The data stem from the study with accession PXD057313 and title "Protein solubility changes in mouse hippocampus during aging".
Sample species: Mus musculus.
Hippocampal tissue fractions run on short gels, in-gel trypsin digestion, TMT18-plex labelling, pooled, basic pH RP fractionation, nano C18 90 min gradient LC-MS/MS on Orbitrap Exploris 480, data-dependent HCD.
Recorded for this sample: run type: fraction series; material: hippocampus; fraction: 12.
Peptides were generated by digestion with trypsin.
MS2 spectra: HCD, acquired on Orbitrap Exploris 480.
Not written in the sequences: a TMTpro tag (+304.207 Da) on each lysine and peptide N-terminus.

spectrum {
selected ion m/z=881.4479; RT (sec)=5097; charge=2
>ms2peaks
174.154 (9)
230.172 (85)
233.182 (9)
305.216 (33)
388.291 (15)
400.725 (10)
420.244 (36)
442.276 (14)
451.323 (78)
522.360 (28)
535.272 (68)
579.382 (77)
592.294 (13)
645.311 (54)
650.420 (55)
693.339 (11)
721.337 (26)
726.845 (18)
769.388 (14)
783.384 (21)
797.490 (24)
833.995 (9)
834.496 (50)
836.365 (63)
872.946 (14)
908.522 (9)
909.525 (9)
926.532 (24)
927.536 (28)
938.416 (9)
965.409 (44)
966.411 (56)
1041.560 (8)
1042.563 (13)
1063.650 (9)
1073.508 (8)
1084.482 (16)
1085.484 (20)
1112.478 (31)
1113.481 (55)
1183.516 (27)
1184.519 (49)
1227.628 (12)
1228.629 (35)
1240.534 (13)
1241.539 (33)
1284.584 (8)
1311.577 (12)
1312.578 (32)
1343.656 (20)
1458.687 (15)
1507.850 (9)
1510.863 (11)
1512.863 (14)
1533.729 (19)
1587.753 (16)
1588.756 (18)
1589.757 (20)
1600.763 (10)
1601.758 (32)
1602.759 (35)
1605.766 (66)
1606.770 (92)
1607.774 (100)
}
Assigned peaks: 451.323 y(1), 522.360 y(2), 579.382 y(3), 650.420 y(4), 797.490 y(5), 926.532 y(6), 1041.560 y(7), 1227.628 y(9), 420.244 b(1), 535.272 b(2), 592.294 b(3), 721.337 b(4), 836.365 b(5), 965.409 b(6), 1112.478 b(7), 1183.516 b(8), 1240.534 b(9), 1311.577 b(10), 908.522 y(6)-18, 693.339 a(4), 1084.482 a(7), 305.216 intact tag, 909.525 y(6)-18 M+1, 1085.484 a(7) M+1
Possible peptides:
1. DDGEDEFAGAK - 0.99
Modified residues: only the fixed ones | Elemental formula: C63[13C]14H118N14[15N]4O28 | Calculated mass: 1760.8714 Da | Precursor mass error: +5.6 ppm | Explained intensity: 39% | Backbone bonds with an ion: 10 of 10 | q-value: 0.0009 | Taxon: Mus musculus